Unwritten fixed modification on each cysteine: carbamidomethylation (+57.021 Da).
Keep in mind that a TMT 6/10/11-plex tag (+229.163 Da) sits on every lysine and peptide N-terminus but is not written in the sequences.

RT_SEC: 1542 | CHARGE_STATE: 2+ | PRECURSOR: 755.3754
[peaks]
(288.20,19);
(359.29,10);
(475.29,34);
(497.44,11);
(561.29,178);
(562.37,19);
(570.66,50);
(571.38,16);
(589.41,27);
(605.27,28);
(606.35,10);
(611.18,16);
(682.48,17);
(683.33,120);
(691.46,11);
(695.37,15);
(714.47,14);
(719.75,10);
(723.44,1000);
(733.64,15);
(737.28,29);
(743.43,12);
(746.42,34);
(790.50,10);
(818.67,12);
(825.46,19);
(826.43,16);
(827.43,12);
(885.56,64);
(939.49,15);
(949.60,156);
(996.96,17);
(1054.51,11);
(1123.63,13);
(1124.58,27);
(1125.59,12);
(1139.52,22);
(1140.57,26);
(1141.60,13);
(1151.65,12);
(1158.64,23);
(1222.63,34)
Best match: ESN[Deamidated]GTVM[Oxidation]GAELR, outside chance, 35%
Precursor neutral mass: 1508.736 Da
Explained peaks: y9^2+ = 475.29; b3 = 561.29; b3 isotope = 562.37; precursor-H2O^2+ = 746.42; y9 = 949.60; b10 = 1222.63

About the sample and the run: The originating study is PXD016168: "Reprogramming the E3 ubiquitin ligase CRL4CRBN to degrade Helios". This sample is of Homo sapiens origin. Urea lysis, reduction/alkylation, methanol/chloroform precipitation, LysC/trypsin digestion, TMT 11-plex labelling, high-pH reversed-phase fractionation into 24 pooled fractions; nanoLC 190 min gradient on Orbitrap Fusion Lumos. Experimental condition: run type: fraction series; strain: Jurkat; material: cells; health: T-cell acute lymphoblastic leukemia cell line; time: 4 hours; tmt channels: vehicle (DMSO) x3, ALV1 1 µM, ALV2 1 µM; fraction: 20. Peptides were produced with trypsin as the protease. Recorded with CID fragmentation (instrument: Orbitrap Fusion Lumos). Fragments were measured at unit resolution, so match them within 0.5 m/z.